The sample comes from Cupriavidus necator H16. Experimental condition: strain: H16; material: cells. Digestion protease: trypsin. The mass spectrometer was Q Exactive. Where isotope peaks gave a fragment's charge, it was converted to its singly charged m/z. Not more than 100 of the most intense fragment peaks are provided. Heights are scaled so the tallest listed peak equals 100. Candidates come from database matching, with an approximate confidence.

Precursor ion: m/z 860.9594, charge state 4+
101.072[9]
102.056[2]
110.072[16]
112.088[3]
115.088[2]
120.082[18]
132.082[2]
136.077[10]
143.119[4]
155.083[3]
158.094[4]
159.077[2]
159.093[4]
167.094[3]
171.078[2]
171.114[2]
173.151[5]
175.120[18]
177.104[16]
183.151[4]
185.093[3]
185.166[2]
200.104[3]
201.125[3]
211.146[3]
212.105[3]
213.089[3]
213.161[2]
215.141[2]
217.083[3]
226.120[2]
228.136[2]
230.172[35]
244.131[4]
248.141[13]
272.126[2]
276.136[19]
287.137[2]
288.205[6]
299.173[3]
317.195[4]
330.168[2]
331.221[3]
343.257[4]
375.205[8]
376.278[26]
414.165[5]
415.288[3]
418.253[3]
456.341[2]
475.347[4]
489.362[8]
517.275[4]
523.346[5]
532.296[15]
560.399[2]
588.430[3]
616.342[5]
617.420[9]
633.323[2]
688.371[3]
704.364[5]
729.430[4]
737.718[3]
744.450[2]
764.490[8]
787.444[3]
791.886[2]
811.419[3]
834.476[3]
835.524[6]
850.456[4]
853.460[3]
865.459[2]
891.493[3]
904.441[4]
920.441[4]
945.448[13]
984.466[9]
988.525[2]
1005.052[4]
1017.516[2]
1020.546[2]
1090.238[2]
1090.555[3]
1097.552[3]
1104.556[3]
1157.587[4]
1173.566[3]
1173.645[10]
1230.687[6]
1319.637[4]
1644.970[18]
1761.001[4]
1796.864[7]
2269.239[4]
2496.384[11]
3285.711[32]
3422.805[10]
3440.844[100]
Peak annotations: 101.072 imm. Q, 102.056 imm. E, 112.088 imm. R-NH3, 120.082 imm. F, 136.077 imm. Y, 158.094 y1-NH3, 175.120 y1, 212.105 int(PGG), 230.172 cleaved tag, 272.126 int(AEA), 317.195 y3, 331.221 b1, 375.205 int(VQF), 414.165 int(PGGSD), 418.253 b2, 517.275 y5, 532.296 b3, 616.342 y6, 729.430 y7, 891.493 y14++, 945.448 b8, 1005.052 y16++, 1020.546 y9, 1097.552 b17-NH3++, 1230.687 y11, 1319.637 b11, 1644.970 y13, 1796.864 b15, 2269.239 y18, 2496.384 y20, 3440.844 p
Sequence: [+229.1629]-TSNPGGSDVQFLQVDGK[+229.1629]PLYQLVAEAAR and a sodium ion in place of a proton (+21.982 Da), position not fixed by the fragments
Posterior probability: 0.90
Other candidates: none in contention
Taxon: Cupriavidus necator